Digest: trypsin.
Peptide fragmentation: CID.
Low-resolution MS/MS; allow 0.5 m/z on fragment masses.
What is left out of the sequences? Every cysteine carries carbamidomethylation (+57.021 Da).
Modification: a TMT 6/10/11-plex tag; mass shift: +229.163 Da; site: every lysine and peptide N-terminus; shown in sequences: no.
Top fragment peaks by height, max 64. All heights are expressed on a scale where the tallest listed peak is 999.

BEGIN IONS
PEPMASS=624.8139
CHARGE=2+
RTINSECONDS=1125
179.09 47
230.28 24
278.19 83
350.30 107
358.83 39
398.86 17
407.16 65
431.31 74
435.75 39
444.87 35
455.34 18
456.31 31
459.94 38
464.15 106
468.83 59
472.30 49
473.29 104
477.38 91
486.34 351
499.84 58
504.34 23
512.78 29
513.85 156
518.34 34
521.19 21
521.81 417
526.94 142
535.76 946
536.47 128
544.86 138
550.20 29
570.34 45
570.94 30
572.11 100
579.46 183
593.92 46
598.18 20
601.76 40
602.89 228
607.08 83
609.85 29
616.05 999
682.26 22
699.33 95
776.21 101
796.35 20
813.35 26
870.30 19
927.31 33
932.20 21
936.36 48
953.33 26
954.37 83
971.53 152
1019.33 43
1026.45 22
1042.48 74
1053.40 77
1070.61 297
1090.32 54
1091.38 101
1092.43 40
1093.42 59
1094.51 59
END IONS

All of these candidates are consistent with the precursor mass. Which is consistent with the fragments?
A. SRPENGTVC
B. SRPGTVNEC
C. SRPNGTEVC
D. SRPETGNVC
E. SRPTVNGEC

Choose A, SRPENGTVC. Per candidate, the matched b and y ions number 17 for A, 8 for B, 11 for C, 13 for D and 7 for E.

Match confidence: 99%
Identified fragments:
| m/z | ion |
|---|---|
| 179.09 | y1 +C |
| 278.19 | y2 +V |
| 550.20 | y5 +NGT |
| 776.21 | y7 +PE |
| 473.29 | b2 +SR |
| 570.34 | b3 +P |
| 699.33 | b4 +E |
| 350.30 | b4²⁺ |
| 813.35 | b5 +N |
| 971.53 | b7 +GT |
| 486.34 | b7²⁺ |
| 1070.61 | b8 +V |
| 535.76 | b8²⁺ |
| 455.34 | b2-H2O |
| 456.31 | b2-NH3 |
| 682.26 | b4-NH3 |
| 796.35 | b5-NH3 |
| 954.37 | b7-NH3 |
| 616.05 | precursor-H2O²⁺ |